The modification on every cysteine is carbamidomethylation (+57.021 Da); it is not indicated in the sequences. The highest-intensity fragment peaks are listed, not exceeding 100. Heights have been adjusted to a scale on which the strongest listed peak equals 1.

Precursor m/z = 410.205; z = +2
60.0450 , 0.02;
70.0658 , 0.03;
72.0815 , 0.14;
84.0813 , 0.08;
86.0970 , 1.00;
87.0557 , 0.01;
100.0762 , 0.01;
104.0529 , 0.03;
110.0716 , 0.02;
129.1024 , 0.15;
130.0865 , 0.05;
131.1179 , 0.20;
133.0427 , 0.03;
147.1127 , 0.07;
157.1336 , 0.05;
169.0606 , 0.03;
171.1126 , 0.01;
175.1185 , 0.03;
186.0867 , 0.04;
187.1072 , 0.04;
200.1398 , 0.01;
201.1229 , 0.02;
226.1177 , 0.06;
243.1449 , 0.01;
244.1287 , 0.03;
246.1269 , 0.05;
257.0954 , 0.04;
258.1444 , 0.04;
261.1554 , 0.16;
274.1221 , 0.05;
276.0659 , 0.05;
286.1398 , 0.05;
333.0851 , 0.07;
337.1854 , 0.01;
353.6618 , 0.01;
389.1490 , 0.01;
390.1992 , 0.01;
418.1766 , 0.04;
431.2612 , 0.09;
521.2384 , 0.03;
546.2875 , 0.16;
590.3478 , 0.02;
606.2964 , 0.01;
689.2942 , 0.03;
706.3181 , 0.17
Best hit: LCDGINK
Conf.: 0.98
PTMs: only the fixed ones; Formula: C33H58N10O12S; Calculated mass: 818.3956 Da; Matched intensity: 72%; Measured neutral mass: 818.395 Da
Fragment matches: 84.0813 imm(K-NH3), 86.0970 imm(L/I), 87.0557 imm(N), 129.1024 y1-H2O, 130.0865 y1-NH3, 133.0427 imm(C(cam)), 147.1127 y1, 171.1126 internal-GI, 243.1449 y2-H2O, 244.1287 y2-NH3, 246.1269 a2, 261.1554 y2, 274.1221 b2, 276.0659 internal-CD, 286.1398 internal-DGI, 333.0851 internal-CDG, 353.6618 y6++, 389.1490 b3, 431.2612 y4, 546.2875 y5, 689.2942 y6-NH3, 706.3181 y6

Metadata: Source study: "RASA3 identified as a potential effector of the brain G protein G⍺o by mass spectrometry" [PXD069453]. This sample is of Mus musculus origin. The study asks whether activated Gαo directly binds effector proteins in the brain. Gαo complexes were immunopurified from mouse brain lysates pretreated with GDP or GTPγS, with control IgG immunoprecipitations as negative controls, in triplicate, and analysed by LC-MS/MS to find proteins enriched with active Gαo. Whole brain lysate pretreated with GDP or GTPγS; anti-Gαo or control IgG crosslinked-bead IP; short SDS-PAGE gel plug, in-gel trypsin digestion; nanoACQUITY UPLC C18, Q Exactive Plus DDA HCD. Recorded for this sample: material: whole brain lysate immunoprecipitate; treatment: anti-Gαo IP, GTPγS; dose: 100 µM nucleotide; extract: gel plug in-gel tryptic digest. Proteins were cut into peptides with trypsin. The data come from Q Exactive Plus.